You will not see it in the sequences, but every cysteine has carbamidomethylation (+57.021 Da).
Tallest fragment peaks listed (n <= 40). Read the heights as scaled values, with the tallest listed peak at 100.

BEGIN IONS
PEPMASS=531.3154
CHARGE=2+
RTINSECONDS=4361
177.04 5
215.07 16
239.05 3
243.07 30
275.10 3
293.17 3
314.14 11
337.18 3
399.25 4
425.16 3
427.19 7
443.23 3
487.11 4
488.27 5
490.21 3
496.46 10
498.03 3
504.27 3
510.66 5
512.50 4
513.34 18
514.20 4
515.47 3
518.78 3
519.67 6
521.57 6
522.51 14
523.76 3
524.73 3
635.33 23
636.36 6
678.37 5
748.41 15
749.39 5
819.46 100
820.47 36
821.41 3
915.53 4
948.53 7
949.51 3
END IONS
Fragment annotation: 488.27 y4+ | 635.33 y5+ | 748.41 y6+ | 819.46 y7+ | 948.53 y8+ | 243.07 b2+ | 314.14 b3+ | 427.19 b4+ | 915.53 b8+ | 215.07 a2+ | 399.25 a4+ | 522.51 precursor-H2O++ | 636.36 y5+ M+1 | 749.39 y6+ M+1 | 820.47 y7+ M+1 | 949.51 y8+ M+1
Possible sequences:
- IEALFDLIK (99%)
PTMs: none; Calculated mass: 1060.6168 Da; Mass error: -0.6 ppm; Bond coverage: 6 of 8; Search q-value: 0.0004; Measured neutral mass: 1060.616 Da; Residues whose order the peaks leave open: D6-I8

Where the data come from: The proteins had been digested by trypsin. Fragmentation by CID. Fragment masses are of low resolution, good to about 0.5 m/z.